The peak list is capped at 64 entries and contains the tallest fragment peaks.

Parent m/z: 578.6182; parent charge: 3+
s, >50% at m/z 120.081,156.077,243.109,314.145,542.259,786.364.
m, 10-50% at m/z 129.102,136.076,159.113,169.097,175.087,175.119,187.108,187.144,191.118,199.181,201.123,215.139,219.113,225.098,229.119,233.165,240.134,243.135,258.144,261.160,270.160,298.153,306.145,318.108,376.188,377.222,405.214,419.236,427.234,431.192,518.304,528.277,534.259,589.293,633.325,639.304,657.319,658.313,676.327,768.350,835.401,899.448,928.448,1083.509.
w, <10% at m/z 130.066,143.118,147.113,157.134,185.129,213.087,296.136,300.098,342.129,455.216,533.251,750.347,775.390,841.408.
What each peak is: 156.077: y1+ +H; 243.109: y2+ +S; 314.145: y3+ +A; 427.234: y4+ +I; 528.277: y5+ +T; 657.319: y6+ +E; 786.364: y7+ +E; 899.448: y8+ +I; 187.108: b2+ +VS; 258.144: b3+ +A; 405.214: b4+ +F; 518.304: b5+ +I; 633.325: b6+ +D; 835.401: b7+ +W(ox); 225.098: y2-H2O+; 296.136: y3-H2O+; 639.304: y6-H2O+; 768.350: y7-H2O+; 1083.509: y9-H2O+; 542.259: y9-H2O++; 169.097: b2-H2O+; 240.134: b3-H2O+; 159.113: a2+; 377.222: a4+; 157.134: int(IA-CO); 185.129: int(IA); 187.144: int(TI-CO); 191.118: int(AF-CO); 201.123: int(ID-CO); 215.139: int(TI); 219.113: int(AF); 229.119: int(ID); 233.165: int(FI-CO); 243.135: int(IE); 261.160: int(FI); 306.145: int(SAF); 318.108: int(DW(ox)); 376.188: int(FID); 431.192: int(IDW(ox)); 120.081: imm F
Assignment: VSAFIDW(ox)IEETIASH
Confidence: good
Modifications: oxidation on W7
Precursor error: +1.1 ppm
Matched intensity: 77%
Bonds covered: 13 of 14
Observed mass: 1732.833 Da

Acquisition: Digestion of the proteins employed trypsin.